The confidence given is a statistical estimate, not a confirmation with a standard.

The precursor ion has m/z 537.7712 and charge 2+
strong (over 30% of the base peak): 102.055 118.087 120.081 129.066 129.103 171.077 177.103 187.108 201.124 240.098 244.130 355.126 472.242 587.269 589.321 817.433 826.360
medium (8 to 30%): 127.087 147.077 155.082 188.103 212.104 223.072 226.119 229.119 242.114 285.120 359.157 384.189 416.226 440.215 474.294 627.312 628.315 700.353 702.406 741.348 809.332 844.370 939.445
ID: EQDIDKDLV [0.99]
Modified residues: none
Chemical formula: C45H75N11O19
Monoisotopic mass: 1073.5241 Da
Backbone bonds with an ion: 6 of 8
Protein: SPARC (SPARC, A0A8C8W9W3)
Measured neutral mass: 1073.528 Da
Peptide ends: one end was not made by the enzyme
Annotated peaks:
118.087 y1+
474.294 y4+
589.321 y5+
702.406 y6+
817.433 y7+
844.370 b7+
240.098 b2-H2O+
355.126 b3-H2O+
826.360 b7-H2O+
939.445 b8-H2O+
102.055 a1+
359.157 int DKD
472.242 int DIDK

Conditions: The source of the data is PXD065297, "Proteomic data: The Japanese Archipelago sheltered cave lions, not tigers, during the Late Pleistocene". Large felid subfossils from the Japanese Archipelago, long assumed to be tigers, were examined by ancient DNA, palaeoproteomics and radiocarbon dating to resolve their identity. Palaeoproteomics checked ancient bone peptides for lion- or tiger-diagnostic variants, using reference proteomes generated from bones of a modern museum lion and tiger; these runs are the modern reference specimens. Sample details: organism: Panthera tigris; material: bone; setting: modern museum specimen; extract: ammonium bicarbonate extraction, trypsin digestion. Proteins were subjected to digestion with trypsin. Fragmentation: HCD; instrument: Orbitrap Exploris 480.